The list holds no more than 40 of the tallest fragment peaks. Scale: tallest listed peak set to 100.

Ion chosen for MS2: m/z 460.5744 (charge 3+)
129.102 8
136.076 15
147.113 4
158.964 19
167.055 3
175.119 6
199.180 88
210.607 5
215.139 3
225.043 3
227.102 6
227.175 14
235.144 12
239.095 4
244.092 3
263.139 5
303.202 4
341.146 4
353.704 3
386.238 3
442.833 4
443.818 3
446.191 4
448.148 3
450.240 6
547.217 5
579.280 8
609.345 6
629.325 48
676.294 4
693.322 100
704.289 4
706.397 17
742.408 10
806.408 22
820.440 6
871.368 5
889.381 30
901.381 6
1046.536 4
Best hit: VYAPENPPTHVR [high]
Elemental formula: C62H94N18O18 | Calculated mass: 1378.6993 Da | Share of listed intensity explained: 15% | Backbone bonds with an ion: 6 of 11 | Order not shown by the fragments: V1-Y2, P4-E5, P8-V11
Peak assignments: 175.119 [y1], 609.345 [y5], 706.397 [y6], 353.704 [y6++], 820.440 [y7], 1046.536 [y9], 263.139 [b2], 235.144 [a2], 136.076 [Y immonium]

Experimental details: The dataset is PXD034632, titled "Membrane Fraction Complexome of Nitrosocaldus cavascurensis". Species of origin: Candidatus Nitrosocaldus cavascurensis. Recorded for this sample: material: cell membrane fraction; medium: freshwater medium with 1 mM ammonium chloride and 1 mM pyruvate; setting: bioreactor batch culture at 68 °C, pH 7.0; extract: n-dodecyl-beta-D-maltoside solubilized membrane proteins, blue-native PAGE gel bands. Proteolysis: trypsin. Recorded on Q Exactive HF. The peak lists were processed by MaxQuant, which moves fragments of known charge to their 1+ m/z.